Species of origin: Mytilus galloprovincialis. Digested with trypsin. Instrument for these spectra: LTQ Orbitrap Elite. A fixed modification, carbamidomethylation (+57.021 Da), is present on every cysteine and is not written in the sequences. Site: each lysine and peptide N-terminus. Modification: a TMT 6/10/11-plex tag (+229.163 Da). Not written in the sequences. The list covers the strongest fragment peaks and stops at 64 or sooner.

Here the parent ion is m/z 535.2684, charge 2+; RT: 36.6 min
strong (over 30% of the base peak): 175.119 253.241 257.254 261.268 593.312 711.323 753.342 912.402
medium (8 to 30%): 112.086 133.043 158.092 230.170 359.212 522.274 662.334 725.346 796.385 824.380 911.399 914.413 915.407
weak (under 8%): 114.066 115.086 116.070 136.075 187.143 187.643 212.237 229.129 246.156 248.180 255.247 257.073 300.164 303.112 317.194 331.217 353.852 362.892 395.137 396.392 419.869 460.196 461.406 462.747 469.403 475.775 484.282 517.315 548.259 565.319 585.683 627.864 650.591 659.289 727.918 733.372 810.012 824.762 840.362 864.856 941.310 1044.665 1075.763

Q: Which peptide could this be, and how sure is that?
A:
  EYACAAR (prob. 0.99)

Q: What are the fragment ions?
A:
mz,ion
175.119,y1
246.156,y2
317.194,y3
548.259,y5
711.323,y6
359.212,b1
522.274,b2
593.312,b3
753.342,b4
824.380,b5
158.092,y1-NH3
229.129,y2-NH3
300.164,y3-NH3
460.196,y4-NH3
331.217,a1
565.319,a3
725.346,a4
796.385,a5
303.112,int ACA
395.137,int YAC
112.086,imm R-NH3
133.043,imm C(cam)
136.075,imm Y
230.170,tag ion

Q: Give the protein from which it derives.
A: SCP domain-containing protein (MGAL_10B089594, A0A8B6ETA0), residues 474 to 480.

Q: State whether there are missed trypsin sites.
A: None.